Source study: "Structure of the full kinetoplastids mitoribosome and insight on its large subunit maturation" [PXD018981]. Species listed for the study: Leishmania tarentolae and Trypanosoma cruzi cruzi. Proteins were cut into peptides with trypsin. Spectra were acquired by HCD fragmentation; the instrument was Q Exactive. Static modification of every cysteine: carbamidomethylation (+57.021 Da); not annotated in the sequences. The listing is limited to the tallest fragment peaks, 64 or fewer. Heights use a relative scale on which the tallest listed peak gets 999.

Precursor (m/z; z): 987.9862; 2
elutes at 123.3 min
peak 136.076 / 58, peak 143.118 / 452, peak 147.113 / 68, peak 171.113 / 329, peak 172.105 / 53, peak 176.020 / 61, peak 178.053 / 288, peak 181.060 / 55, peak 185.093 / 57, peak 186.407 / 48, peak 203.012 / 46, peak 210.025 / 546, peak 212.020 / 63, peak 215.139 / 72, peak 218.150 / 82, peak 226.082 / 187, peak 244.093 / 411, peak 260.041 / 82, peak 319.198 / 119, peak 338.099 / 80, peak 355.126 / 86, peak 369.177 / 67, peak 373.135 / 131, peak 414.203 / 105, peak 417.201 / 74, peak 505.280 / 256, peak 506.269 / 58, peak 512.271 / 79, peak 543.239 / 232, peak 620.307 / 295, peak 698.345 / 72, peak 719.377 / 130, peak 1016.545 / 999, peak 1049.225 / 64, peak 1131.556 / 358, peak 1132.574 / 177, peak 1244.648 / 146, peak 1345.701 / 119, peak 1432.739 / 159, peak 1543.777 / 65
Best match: AVENESTLDPSLVDWTAK
ID confidence: 0.99
Modified residues: none | Bond coverage: 13 of 17 | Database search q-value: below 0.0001 | Protein: Uncharacterized protein (LtaPh_2808600, A0A640KKI8) | Residues: 305-322 | Organism: Leishmania tarentolae | Stretches of unproven order: A1-V2, E3-N4, P10-L12
Fragment assignments: y1 147.113; y2 218.150; y3 319.198; y4 505.280; y5 620.307; y6 719.377; y9 1016.545; y10 1131.556; y11 1244.648; y12 1345.701; y13 1432.739; b2 171.113; b4 414.203; b5 543.239; y14-H2O 1543.777; a2 143.118; int PS 185.093; int TL 215.139; int EN-H2O 226.082; int EN 244.093; int ENE-H2O 355.126; int ENE 373.135; int STLD 417.201; int PSLVD 512.271